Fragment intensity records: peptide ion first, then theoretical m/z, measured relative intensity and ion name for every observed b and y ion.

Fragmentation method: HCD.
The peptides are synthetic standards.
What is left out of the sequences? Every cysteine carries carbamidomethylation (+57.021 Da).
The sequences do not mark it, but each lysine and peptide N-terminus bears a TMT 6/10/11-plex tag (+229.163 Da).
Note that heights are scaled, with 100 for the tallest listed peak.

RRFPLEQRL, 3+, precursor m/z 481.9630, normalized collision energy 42
132.102 24 <y1+>
193.639 11 <b1++>
271.690 36 <b2++>
288.203 10 <y2+>
386.271 22 <b1+>
416.262 97 <y3+>
450.292 17 <b5++>
514.814 94 <b6++>
545.304 97 <y4+>
578.843 100 <b7++>
658.388 49 <y5+>
755.441 81 <y6+>
902.509 29 <y7+>

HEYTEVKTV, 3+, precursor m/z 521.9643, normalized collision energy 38
118.086 5 <y1+>
184.118 5 <b1++>
219.134 26 <y2+>
248.639 27 <b2++>
330.171 38 <b3++>
367.229 58 <b1+>
380.695 27 <b4++>
445.216 27 <b5++>
494.750 2 <b6++>
496.272 100 <b2+>
576.392 79 <y3+>
659.335 30 <b3+>
673.379 22 <b7++>
675.460 32 <y4+>
723.903 1 <b8++>
760.383 12 <b4+>
804.503 14 <y5+>
889.425 21 <b5+>
905.551 8 <y6+>
988.494 2 <b6+>

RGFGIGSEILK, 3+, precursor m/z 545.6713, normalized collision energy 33
222.150 4 <b2++>
245.184 5 <y2++>
301.726 2 <y3++>
324.195 6 <b4++>
376.276 64 <y1+>
380.737 7 <b5++>
409.248 10 <b6++>
452.764 13 <b7++>
489.360 99 <y2+>
517.285 100 <b8++>
573.827 44 <b9++>
602.444 32 <y3+>
630.369 25 <b10++>
647.383 2 <b4+>
731.486 11 <y4+>
760.467 4 <b5+>
817.488 4 <b6+>
818.518 4 <y5+>
875.540 8 <y6+>
904.520 4 <b7+>
1033.563 12 <b8+>
1146.647 3 <b9+>

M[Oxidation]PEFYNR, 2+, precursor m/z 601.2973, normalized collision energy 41
175.119 100 <y1+>
289.162 11 <y2+>
377.206 21 <b1+>
413.198 4 <y6++>
452.225 10 <y3+>
599.294 51 <y4+>
603.301 8 <b3+>
728.336 8 <y5+>
750.369 7 <b4+>
825.389 83 <y6+>

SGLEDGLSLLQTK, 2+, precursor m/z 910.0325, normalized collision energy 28
317.202 12 <b1+>
374.224 6 <b2+>
376.276 23 <y1+>
477.323 30 <y2+>
487.308 17 <b3+>
605.382 28 <y3+>
616.350 21 <b4+>
718.466 20 <y4+>
731.377 100 <b5+>
788.399 7 <b6+>
831.550 10 <y5+>
918.582 23 <y6+>
988.515 11 <b8+>
1031.666 2 <y7+>
1088.688 67 <y8+>
1101.599 12 <b9+>
1203.715 13 <y9+>
1214.683 17 <b10+>
1342.742 11 <b11+>
1443.789 5 <b12+>
1502.863 4 <y12+>

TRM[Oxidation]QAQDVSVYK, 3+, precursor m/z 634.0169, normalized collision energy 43
244.163 16 <b2++>
270.173 2 <y2++>
317.681 5 <b3++>
331.218 7 <b1+>
376.276 75 <y1+>
481.258 4 <b6++>
487.319 4 <b2+>
538.771 20 <b7++>
539.339 100 <y2+>
631.822 2 <b9++>
634.354 5 <b3+>
638.407 23 <y3+>
725.440 45 <y4+>
824.508 16 <y5+>
939.535 7 <y6+>
1067.593 2 <y7+>

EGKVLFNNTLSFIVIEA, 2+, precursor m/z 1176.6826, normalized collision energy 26
219.098 1 <y2+>
332.182 3 <y3+>
359.213 2 <b1+>
431.250 1 <y4+>
544.334 1 <y5+>
680.903 1 <b8++>
731.427 4 <b9++>
787.969 15 <b10++>
831.485 16 <b11++>
891.519 2 <y8+>
905.019 33 <b12++>
961.561 88 <b13++>
985.645 2 <b5+>
1011.095 100 <b14++>
1067.637 40 <b15++>
1132.159 29 <b16++>
1574.931 1 <b10+>

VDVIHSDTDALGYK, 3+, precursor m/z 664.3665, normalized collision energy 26
376.276 14 <y1+>
397.242 13 <b5++>
440.758 8 <b6++>
444.266 3 <b2+>
498.272 17 <b7++>
498.782 8 <y7++>
539.339 17 <y2+>
543.334 3 <b3+>
548.795 11 <b8++>
596.361 77 <y3+>
606.309 57 <b9++>
641.827 100 <b10++>
656.418 15 <b4+>
668.341 7 <y10++>
698.370 43 <b11++>
709.445 24 <y4+>
726.880 22 <b12++>
774.417 2 <y12++>
780.482 11 <y5+>
793.477 4 <b5+>
808.412 4 <b13++>
895.509 5 <y6+>
996.556 3 <y7+>
1111.583 2 <y8+>
1198.615 3 <y9+>

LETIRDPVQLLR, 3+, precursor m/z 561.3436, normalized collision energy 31
175.119 33 <y1+>
479.282 100 <b6++>
605.867 11 <y10++>
641.372 22 <b9++>
697.914 22 <b10++>
725.467 44 <y6+>
754.456 22 <b11++>

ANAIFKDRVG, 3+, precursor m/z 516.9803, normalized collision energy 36
175.108 5 <y2+>
301.207 13 <b1+>
331.209 78 <y3+>
402.250 2 <y5++>
415.250 21 <b2+>
446.236 5 <y4+>
475.785 7 <y6++>
486.287 75 <b3+>
532.327 5 <y7++>
552.352 22 <b6++>
567.845 7 <y8++>
599.371 22 <b4+>
609.866 100 <b7++>
624.867 23 <y9++>
746.440 4 <b5+>
803.494 3 <y5+>
950.562 8 <y6+>
1063.646 5 <y7+>